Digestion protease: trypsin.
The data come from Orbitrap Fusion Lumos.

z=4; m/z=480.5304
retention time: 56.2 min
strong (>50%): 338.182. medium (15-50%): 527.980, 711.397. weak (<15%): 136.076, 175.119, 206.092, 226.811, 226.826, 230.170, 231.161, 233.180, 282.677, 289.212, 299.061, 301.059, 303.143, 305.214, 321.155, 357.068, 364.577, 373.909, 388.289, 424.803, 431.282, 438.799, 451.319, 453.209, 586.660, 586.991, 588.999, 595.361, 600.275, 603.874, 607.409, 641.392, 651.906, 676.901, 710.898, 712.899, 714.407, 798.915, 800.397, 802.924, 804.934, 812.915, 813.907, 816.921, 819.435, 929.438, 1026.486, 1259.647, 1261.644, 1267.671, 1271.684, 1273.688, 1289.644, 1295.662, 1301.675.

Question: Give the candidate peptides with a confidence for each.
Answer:
1. [+304.2071]-RK[+304.2071]PESIFDYR - very strong, 99%

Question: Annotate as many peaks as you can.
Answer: y1+ +R 175.119; y2+ +Y 338.182; y3+ +D 453.209; y4+ +F 600.275; y6+ +SI 800.397; y7+ +E 929.438; y8+ +P 1026.486; b1++ +[+304.2071]-R 231.161; b4+++ +K[+304.2071]PE 373.909; b5++ +S 603.874; b8+++ +IFD 527.980; y2-NH3+ 321.155; b2-NH3++ 438.799; b5-NH3++ 595.361; b6-NH3++ 651.906; immonium Y 136.076; tag ion 305.214

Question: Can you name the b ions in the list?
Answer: b1, b4, b5 and b8.

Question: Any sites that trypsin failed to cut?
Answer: Missed after R1; count 1.

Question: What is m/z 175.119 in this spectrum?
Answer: Peak m/z 175.119 -> y1+: the last residue (R), charge 1+.

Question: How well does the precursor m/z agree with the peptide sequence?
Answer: Calculated m/z 480.5303 implies an error of +0.2 ppm.